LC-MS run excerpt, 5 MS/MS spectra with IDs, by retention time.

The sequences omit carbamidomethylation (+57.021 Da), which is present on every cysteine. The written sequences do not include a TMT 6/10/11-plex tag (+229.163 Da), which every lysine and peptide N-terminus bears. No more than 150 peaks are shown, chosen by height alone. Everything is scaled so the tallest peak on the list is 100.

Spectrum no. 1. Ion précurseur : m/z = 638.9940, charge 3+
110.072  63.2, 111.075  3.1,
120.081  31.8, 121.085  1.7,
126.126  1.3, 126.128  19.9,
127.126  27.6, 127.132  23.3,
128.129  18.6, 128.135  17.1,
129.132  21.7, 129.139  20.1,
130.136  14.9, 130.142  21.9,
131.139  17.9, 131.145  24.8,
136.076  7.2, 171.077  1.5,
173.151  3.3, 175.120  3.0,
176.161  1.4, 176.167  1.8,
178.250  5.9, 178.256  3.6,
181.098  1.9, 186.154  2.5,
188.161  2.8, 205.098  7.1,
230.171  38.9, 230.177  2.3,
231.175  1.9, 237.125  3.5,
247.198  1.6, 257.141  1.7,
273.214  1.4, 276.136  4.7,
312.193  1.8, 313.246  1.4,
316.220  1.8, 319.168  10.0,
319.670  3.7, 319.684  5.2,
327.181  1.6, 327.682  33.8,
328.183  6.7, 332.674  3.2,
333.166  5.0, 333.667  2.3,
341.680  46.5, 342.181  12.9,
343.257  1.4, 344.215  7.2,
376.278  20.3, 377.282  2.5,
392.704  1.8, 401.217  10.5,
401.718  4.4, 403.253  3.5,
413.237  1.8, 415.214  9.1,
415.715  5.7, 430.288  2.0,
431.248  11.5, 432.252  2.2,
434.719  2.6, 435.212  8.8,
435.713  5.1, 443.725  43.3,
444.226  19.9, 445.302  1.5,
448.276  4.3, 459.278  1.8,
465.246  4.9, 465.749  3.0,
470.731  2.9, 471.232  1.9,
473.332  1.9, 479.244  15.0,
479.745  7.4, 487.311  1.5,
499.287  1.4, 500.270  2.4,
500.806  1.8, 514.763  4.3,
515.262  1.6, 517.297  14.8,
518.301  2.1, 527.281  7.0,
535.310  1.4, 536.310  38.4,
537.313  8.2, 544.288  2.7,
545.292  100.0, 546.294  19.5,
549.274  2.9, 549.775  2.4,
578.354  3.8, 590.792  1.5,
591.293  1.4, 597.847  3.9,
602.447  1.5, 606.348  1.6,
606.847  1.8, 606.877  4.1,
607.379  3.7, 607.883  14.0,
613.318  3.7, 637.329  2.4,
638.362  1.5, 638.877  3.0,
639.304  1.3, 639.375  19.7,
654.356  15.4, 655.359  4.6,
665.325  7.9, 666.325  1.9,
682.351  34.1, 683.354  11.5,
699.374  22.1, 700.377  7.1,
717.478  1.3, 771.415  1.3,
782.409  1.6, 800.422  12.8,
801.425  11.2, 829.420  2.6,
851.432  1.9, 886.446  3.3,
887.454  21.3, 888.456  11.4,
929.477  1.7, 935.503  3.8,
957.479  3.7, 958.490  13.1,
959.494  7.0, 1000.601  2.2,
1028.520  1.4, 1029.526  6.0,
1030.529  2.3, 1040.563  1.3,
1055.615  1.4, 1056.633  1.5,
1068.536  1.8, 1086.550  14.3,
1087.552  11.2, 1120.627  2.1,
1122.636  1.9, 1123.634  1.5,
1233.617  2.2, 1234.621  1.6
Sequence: NSNHFGAASTYCK - 99%
Mass error: +7.4 ppm
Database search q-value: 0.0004
Taxon: Desulfitobacterium hafniense
Observed mass: 1913.960 Da
Interpreted peaks: 110.072 [immonium H], 111.075 [immonium H 13C], 120.081 [immonium F], 121.085 [immonium F 13C], 126.126 [tag reporter], 126.128 [tag reporter], 127.126 [tag reporter], 127.132 [tag reporter], 128.129 [tag reporter], 128.135 [tag reporter], 129.132 [tag reporter], 129.139 [tag reporter], 130.136 [tag reporter], 130.142 [tag reporter], 131.139 [tag reporter], 131.145 [tag reporter], 136.076 [immonium Y], 205.098 [int. FG], 230.171 [cleaved tag], 231.175 [cleaved tag 13C], 276.136 [int. FGA], 316.220 [a1], 332.674 [b4-H2O++], 333.166 [b4-NH3++], 333.667 [b4-NH3++ 13C], 341.680 [b4++], 342.181 [b4++ 13C], 344.215 [b1], 376.278 [y1], 377.282 [y1 13C], 403.253 [a2], 413.237 [b2-H2O], 415.214 [b5++], 415.715 [b5++ 13C], 431.248 [b2], 432.252 [b2 13C], 434.719 [b6-H2O++], 435.212 [b6-NH3++], 435.713 [b6-NH3++ 13C], 443.725 [b6++], 444.226 [b6++ 13C], 470.731 [b7-NH3++], 471.232 [b7-NH3++ 13C], 479.244 [b7++], 479.745 [b7++ 13C], 514.763 [b8++], 515.262 [b8++ 13C], 517.297 [a3], 518.301 [y2-H2O], 527.281 [b3-H2O], 536.310 [y2], 537.313 [y2 13C], 545.292 [b3], 546.294 [b3 13C], 549.274 [b9-H2O++], 549.775 [b9-H2O++ 13C], 654.356 [a4], 655.359 [a4 13C], 665.325 [b4-NH3], 666.325 [b4-NH3 13C], 682.351 [b4], 683.354 [b4 13C], 699.374 [y3], 700.377 [y3 13C], 782.409 [y4-H2O], 800.422 [y4], 801.425 [a5], 829.420 [b5], 886.446 [b6], 887.454 [y5], 888.456 [y5 13C], 957.479 [b7], 958.490 [y6], 959.494 [y6 13C], 1028.520 [b8], 1029.526 [y7], 1030.529 [y7 13C], 1068.536 [y8-H2O], 1086.550 [y8], 1087.552 [y8 13C], 1233.617 [y9], 1234.621 [y9 13C]

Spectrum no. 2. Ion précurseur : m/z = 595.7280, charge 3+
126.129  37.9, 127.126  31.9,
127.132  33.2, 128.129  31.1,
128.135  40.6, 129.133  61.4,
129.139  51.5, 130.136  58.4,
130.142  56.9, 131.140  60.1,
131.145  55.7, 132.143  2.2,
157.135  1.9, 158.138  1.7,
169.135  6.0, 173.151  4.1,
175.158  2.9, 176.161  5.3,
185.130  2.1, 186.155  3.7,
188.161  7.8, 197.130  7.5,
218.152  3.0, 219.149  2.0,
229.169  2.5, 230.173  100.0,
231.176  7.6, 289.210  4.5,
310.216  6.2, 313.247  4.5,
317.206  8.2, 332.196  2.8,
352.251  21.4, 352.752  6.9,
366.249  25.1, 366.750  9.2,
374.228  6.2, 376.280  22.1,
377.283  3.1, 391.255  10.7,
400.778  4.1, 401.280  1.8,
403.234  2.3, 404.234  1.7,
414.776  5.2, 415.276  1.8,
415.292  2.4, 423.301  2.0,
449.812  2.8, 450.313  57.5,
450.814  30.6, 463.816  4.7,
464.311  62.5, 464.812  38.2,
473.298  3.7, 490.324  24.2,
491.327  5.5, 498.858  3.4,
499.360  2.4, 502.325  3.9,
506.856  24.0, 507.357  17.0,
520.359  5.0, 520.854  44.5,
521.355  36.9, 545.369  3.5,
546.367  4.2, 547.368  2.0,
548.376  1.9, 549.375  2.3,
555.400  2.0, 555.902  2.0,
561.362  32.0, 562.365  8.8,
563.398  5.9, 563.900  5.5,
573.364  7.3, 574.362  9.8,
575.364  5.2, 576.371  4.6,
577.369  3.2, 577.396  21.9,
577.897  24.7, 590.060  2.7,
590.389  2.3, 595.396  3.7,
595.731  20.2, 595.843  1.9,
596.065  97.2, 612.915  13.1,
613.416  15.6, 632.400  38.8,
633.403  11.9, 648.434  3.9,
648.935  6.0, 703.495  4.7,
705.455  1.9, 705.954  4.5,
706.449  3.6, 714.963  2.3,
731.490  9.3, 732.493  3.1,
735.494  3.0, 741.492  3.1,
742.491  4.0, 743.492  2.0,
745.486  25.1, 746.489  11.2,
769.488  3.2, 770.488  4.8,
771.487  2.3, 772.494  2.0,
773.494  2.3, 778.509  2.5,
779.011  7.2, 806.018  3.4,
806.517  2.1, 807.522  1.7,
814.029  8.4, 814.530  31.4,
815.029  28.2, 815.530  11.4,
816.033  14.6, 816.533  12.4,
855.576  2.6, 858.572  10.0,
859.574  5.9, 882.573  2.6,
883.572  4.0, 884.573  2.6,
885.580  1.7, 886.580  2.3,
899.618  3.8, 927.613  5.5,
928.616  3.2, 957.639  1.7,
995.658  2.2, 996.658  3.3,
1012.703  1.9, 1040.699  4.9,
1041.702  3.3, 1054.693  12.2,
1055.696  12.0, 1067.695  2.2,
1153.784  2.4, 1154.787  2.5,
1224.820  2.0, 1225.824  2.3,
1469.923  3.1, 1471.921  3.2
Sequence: SGKPVILAANK - 99%
Mass error: +7.2 ppm
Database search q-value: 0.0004
Taxon: Desulfitobacterium hafniense
Observed mass: 1784.162 Da
Interpreted peaks: 126.129 [tag reporter], 127.126 [tag reporter], 127.132 [tag reporter], 128.129 [tag reporter], 128.135 [tag reporter], 129.133 [tag reporter], 129.139 [tag reporter], 130.136 [tag reporter], 130.142 [tag reporter], 131.140 [tag reporter], 131.145 [tag reporter], 132.143 [tag reporter 13C], 157.135 [int. LA-CO], 169.135 [int. PV-CO], 185.130 [int. LA], 197.130 [int. PV], 230.173 [cleaved tag], 231.176 [cleaved tag 13C], 289.210 [a1], 310.216 [int. PVI], 317.206 [b1], 366.249 [b3++], 366.750 [b3++ 13C], 374.228 [b2], 376.280 [y1], 377.283 [y1 13C], 414.776 [b4++], 415.276 [b4++ 13C], 415.292 [int. GK], 423.301 [int. PVIL], 464.311 [b5++], 464.812 [b5++ 13C], 473.298 [y2-NH3], 490.324 [y2], 491.327 [y2 13C], 520.854 [b6++], 521.355 [b6++ 13C], 561.362 [y3], 562.365 [y3 13C], 577.396 [b7++], 577.897 [b7++ 13C], 590.060 [prec-NH3+++], 590.389 [prec-NH3+++ 13C], 595.731 [prec+++], 612.915 [b8++], 613.416 [b8++ 13C], 632.400 [y4], 633.403 [y4 13C], 648.434 [b9++], 648.935 [b9++ 13C], 703.495 [a3], 705.455 [b10++], 731.490 [b3], 732.493 [b3 13C], 745.486 [y5], 746.489 [y5 13C], 858.572 [y6], 859.574 [y6 13C], 899.618 [a5], 927.613 [b5], 928.616 [b5 13C], 957.639 [y7], 1012.703 [a6], 1040.699 [b6], 1041.702 [b6 13C], 1054.693 [y8], 1055.696 [y8 13C], 1153.784 [b7], 1154.787 [b7 13C], 1224.820 [b8], 1225.824 [b8 13C]

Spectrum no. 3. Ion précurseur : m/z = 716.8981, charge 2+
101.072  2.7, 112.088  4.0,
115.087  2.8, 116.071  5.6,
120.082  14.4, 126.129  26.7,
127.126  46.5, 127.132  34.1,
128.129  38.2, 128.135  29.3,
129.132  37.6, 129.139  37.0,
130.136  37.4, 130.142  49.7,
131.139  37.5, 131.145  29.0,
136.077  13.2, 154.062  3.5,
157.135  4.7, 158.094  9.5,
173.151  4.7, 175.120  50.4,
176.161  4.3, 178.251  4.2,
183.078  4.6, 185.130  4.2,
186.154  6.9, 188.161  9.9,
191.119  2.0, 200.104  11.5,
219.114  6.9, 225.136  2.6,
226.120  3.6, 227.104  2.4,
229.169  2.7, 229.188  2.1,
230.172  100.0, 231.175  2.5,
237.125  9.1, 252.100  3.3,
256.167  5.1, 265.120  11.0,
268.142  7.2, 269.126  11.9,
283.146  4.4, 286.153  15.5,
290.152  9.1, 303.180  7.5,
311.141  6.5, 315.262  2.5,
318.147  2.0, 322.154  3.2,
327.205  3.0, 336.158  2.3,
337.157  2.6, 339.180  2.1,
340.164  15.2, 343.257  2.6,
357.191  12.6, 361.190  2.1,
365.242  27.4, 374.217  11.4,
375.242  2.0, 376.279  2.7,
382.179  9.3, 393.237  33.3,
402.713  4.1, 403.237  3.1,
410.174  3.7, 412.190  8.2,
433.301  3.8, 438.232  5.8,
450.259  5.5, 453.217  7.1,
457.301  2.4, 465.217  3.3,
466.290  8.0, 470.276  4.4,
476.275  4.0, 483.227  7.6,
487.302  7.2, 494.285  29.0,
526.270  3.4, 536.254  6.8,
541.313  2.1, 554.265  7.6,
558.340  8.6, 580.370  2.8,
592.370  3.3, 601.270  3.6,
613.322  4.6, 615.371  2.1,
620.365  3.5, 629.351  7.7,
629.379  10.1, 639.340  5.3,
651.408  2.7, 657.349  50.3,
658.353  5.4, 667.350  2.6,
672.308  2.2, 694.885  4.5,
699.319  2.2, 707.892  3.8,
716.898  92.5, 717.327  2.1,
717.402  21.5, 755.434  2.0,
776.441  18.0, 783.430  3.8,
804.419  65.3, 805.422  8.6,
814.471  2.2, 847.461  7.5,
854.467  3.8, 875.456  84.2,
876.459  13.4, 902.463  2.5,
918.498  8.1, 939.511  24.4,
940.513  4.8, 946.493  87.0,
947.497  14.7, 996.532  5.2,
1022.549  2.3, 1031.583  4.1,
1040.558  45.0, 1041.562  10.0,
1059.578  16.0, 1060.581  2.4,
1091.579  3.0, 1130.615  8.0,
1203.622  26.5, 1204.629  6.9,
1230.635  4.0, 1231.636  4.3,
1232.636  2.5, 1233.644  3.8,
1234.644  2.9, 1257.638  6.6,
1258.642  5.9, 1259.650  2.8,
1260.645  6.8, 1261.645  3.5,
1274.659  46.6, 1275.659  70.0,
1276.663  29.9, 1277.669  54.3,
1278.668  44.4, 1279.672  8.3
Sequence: YTYFAAIAQR - 99%
Mass error: +7.2 ppm
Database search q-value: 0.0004
Taxon: Desulfitobacterium hafniense
Observed mass: 1431.782 Da
Interpreted peaks: 101.072 [immonium Q], 112.088 [immonium R-NH3], 120.082 [immonium F], 126.129 [tag reporter], 127.126 [tag reporter], 127.132 [tag reporter], 128.129 [tag reporter], 128.135 [tag reporter], 129.132 [tag reporter], 129.139 [tag reporter], 130.136 [tag reporter], 130.142 [tag reporter], 131.139 [tag reporter], 131.145 [tag reporter], 136.077 [immonium Y], 157.135 [int. AI-CO], 158.094 [y1-NH3], 175.120 [y1], 185.130 [int. AI], 191.119 [int. FA-CO], 200.104 [int. AQ], 219.114 [int. FA], 230.172 [cleaved tag], 231.175 [cleaved tag 13C], 237.125 [int. TY-CO], 256.167 [int. AAI], 265.120 [int. TY], 283.146 [int. YF-CO], 286.153 [y2-NH3], 290.152 [int. FAA], 303.180 [y2], 311.141 [int. YF], 327.205 [int. AAIA], 357.191 [y3-NH3], 365.242 [a1], 374.217 [y3], 382.179 [int. YFA], 393.237 [b1], 403.237 [int. FAAI], 412.190 [int. TYF], 453.217 [int. YFAA], 466.290 [a2], 470.276 [y4-NH3], 476.275 [b2-H2O], 483.227 [int. TYFA], 487.302 [y4], 494.285 [b2], 541.313 [y5-NH3], 558.340 [y5], 629.351 [a3], 629.379 [y6], 639.340 [b3-H2O], 657.349 [b3], 658.353 [b3 13C], 707.892 [prec-H2O++], 716.898 [prec++], 717.402 [prec++ 13C], 776.441 [y7], 804.419 [b4], 805.422 [b4 13C], 847.461 [a5], 875.456 [b5], 876.459 [b5 13C], 918.498 [a6], 939.511 [y8], 940.513 [y8 13C], 946.493 [b6], 947.497 [b6 13C], 1022.549 [y9-H2O], 1031.583 [a7], 1040.558 [y9], 1041.562 [y9 13C], 1059.578 [b7], 1060.581 [b7 13C], 1130.615 [b8]

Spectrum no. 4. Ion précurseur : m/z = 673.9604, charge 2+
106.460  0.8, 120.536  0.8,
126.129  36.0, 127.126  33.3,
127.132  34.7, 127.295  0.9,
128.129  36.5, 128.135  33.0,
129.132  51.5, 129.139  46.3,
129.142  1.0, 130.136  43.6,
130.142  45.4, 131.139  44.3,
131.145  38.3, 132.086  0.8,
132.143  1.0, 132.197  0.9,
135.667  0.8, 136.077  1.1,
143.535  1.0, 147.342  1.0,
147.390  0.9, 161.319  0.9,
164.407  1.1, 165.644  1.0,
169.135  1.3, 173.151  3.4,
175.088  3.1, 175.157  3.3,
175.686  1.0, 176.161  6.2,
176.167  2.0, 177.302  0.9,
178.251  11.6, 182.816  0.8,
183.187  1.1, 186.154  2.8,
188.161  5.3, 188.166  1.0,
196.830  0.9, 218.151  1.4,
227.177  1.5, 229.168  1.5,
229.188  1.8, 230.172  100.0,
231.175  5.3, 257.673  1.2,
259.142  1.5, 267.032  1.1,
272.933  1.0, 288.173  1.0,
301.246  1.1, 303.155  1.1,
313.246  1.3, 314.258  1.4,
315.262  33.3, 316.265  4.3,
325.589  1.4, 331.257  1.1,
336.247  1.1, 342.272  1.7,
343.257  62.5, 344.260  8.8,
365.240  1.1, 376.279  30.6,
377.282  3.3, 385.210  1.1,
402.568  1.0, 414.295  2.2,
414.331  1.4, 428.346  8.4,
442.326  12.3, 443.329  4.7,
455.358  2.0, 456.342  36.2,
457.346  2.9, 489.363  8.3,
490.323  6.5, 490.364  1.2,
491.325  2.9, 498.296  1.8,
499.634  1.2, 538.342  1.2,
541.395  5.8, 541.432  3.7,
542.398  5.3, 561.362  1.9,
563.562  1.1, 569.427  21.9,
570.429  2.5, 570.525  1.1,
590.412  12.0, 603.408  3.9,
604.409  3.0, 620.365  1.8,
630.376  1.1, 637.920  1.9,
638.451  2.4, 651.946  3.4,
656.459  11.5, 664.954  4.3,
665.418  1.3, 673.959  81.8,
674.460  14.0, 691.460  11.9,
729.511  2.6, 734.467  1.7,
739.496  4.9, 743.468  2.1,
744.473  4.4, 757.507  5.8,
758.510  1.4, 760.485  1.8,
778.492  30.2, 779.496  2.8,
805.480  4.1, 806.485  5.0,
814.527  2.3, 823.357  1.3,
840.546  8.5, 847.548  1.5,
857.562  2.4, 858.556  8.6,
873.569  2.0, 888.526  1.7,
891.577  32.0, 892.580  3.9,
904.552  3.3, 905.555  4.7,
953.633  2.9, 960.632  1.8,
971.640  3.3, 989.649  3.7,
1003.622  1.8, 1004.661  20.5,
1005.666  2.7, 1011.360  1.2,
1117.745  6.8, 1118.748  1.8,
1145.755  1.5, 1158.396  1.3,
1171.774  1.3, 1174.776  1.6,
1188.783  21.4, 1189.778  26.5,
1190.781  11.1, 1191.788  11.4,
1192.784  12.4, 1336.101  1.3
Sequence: LILSTTLK - 99%
Mass error: +8.3 ppm
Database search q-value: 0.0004
Taxon: Desulfitobacterium hafniense
Observed mass: 1345.906 Da
Interpreted peaks: 126.129 [tag reporter], 127.126 [tag reporter], 127.132 [tag reporter], 128.129 [tag reporter], 128.135 [tag reporter], 129.132 [tag reporter], 129.139 [tag reporter], 129.142 [tag reporter], 130.136 [tag reporter], 130.142 [tag reporter], 131.139 [tag reporter], 131.145 [tag reporter], 132.143 [tag reporter 13C], 227.177 [int. IL], 230.172 [cleaved tag], 231.175 [cleaved tag 13C], 315.262 [a1], 316.265 [a1 13C], 343.257 [b1], 344.260 [b1 13C], 376.279 [y1], 377.282 [y1 13C], 428.346 [a2], 456.342 [b2], 457.346 [b2 13C], 489.363 [y2], 490.364 [y2 13C], 541.432 [a3], 569.427 [b3], 570.429 [b3 13C], 590.412 [y3], 638.451 [b4-H2O], 656.459 [b4], 664.954 [prec-H2O++], 673.959 [prec++], 674.460 [prec++ 13C], 691.460 [y4], 729.511 [a5], 739.496 [b5-H2O], 757.507 [b5], 758.510 [b5 13C], 760.485 [y5-H2O], 778.492 [y5], 779.496 [y5 13C], 840.546 [b6-H2O], 858.556 [b6], 873.569 [y6-H2O], 891.577 [y6], 892.580 [y6 13C], 953.633 [b7-H2O], 971.640 [b7], 1004.661 [y7], 1005.666 [y7 13C]

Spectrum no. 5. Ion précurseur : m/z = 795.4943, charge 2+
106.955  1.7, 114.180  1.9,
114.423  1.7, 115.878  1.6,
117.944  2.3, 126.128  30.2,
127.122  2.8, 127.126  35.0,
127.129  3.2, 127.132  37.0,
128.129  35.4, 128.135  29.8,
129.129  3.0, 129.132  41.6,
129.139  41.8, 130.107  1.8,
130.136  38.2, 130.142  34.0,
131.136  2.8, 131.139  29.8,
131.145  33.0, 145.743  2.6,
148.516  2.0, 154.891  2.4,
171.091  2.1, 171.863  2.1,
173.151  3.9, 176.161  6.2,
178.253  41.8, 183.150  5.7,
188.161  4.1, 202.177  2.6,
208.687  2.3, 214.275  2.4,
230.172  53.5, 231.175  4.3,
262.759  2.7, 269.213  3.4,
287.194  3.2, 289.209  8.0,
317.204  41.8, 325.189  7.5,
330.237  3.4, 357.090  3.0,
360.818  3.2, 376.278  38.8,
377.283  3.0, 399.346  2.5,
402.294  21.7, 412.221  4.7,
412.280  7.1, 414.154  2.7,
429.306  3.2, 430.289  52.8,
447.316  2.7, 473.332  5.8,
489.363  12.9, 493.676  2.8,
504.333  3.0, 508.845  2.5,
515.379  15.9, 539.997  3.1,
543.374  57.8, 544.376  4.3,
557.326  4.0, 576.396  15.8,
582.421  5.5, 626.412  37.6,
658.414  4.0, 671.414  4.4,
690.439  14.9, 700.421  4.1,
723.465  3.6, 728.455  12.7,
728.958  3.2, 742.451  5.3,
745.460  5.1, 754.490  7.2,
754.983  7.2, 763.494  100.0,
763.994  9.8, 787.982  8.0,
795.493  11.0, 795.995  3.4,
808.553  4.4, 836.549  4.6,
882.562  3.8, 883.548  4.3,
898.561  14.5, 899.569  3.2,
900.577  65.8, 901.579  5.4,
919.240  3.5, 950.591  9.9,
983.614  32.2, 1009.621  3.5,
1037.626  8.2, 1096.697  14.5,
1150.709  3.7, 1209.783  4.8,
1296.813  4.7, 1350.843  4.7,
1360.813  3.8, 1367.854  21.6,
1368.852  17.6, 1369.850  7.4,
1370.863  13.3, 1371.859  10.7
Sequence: SLLM(ox)PLNSLK - 99%
Mass error: +7.1 ppm
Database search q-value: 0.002
Taxon: Desulfitobacterium hafniense
Observed mass: 1588.974 Da
Interpreted peaks: 126.128 [tag reporter], 127.122 [tag reporter], 127.126 [tag reporter], 127.129 [tag reporter], 127.132 [tag reporter], 128.129 [tag reporter], 128.135 [tag reporter], 129.129 [tag reporter], 129.132 [tag reporter], 129.139 [tag reporter], 130.136 [tag reporter], 130.142 [tag reporter], 131.136 [tag reporter], 131.139 [tag reporter], 131.145 [tag reporter], 230.172 [cleaved tag], 231.175 [cleaved tag 13C], 289.209 [a1], 317.204 [b1], 325.189 [int. PLN], 376.278 [y1], 377.283 [y1 13C], 402.294 [a2], 412.221 [int. PLNS], 412.280 [b2-H2O], 430.289 [b2], 489.363 [y2], 515.379 [a3], 543.374 [b3], 544.376 [b3 13C], 576.396 [y3], 626.412 [b4-CH4SO], 690.439 [y4], 723.465 [b5-CH4SO], 763.494 [prec-CH4SO++], 763.994 [prec-CH4SO++ 13C], 795.493 [prec++], 795.995 [prec++ 13C], 836.549 [b6-CH4SO], 882.562 [y6-H2O], 883.548 [y6-NH3], 900.577 [y6], 901.579 [y6 13C], 950.591 [b7-CH4SO], 983.614 [y7-CH4SO], 1037.626 [b8-CH4SO], 1096.697 [y8-CH4SO], 1150.709 [b9-CH4SO], 1209.783 [y9-CH4SO]

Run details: The sample was obtained from Desulfitobacterium hafniense DCB-2. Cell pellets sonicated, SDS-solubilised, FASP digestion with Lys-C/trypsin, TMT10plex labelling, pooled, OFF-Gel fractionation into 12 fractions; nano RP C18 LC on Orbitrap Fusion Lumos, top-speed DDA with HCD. Recorded for this sample: strain: DCB-2; material: cells; extract: OFF-Gel peptide fraction; fraction: 12. Digestion of the proteins employed trypsin. Fragmentation was carried out by HCD, with Orbitrap Fusion Lumos as the instrument.